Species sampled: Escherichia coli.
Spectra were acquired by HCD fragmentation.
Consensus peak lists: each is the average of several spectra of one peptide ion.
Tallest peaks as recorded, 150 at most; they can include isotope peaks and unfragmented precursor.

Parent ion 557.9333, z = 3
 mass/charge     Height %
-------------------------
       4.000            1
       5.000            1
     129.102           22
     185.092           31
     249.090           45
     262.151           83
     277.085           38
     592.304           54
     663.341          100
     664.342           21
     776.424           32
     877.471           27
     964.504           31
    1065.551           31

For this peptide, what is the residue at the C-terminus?
Arginine, written R.

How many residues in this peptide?
It contains 15 residues.

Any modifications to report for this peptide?
Yes. On the peptide: oxidation on M1.

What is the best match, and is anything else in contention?
M[Oxidation]ETTQTSTIASKDSR
Certainty: very strong

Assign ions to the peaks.
262.151 y2; 592.304 y5; 663.341 y6; 776.424 y7; 877.471 y8; 964.504 y9; 1065.551 y10; 277.085 b2; 249.090 a2; 664.342 y6 M+1

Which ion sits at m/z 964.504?
The m/z 964.504 peak is y9, meaning the last 9 residues (STIASKDSR), charge 1+.

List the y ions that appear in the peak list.
y2, y5, y6, y7, y8, y9 and y10.